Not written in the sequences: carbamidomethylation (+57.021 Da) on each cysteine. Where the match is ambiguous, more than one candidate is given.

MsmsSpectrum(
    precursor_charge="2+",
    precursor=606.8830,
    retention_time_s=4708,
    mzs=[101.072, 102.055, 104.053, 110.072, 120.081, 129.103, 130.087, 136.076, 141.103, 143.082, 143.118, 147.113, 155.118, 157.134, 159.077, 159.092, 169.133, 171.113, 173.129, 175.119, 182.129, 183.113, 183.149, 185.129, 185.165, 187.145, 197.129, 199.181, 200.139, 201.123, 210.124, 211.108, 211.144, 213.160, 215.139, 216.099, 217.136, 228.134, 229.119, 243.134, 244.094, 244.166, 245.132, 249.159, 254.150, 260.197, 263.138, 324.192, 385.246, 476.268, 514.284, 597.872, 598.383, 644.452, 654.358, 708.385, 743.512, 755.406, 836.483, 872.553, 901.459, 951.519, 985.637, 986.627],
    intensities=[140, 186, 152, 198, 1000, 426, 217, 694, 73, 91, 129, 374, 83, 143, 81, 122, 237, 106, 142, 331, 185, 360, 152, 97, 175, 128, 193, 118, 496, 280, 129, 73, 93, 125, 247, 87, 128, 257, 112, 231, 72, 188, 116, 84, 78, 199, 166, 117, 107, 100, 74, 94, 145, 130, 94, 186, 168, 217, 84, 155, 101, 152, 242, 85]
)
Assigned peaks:
- 147.113: y1+
- 260.197: y2+
- 743.512: y7+
- 872.553: y8+
- 985.637: y9+
- 228.134: b2+
- 129.103: y1-H2O+
- 130.087: y1-NH3+
- 210.124: b2-H2O+
- 211.108: b2-NH3+
- 324.192: b3-NH3+
- 836.483: b8-H2O+
- 101.072: a1+
- 200.139: a2+
- 597.872: precursor-H2O++
- 385.246: internal-VTAL
- 102.055: imm E
ID: QVLEVTALVLK [high]
Chemical formula: C56H101N13O16
Calculated mass: 1211.7489 Da
Precursor error: +2.1 ppm
Share of listed intensity explained: 29%
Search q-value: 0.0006
Source protein: Unconventional myosin-Ia (Myo1a, O88329)
Protein positions: 263-273
Organism: Mus musculus
Measured neutral mass: 1211.751 Da
Order taken from the database: Q1-V2, V5-V9

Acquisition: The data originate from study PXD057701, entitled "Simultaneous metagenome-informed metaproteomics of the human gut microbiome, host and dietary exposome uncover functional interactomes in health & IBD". The study covers Homo sapiens and Mus musculus. Digested with trypsin. Note that fragmentation was by HCD.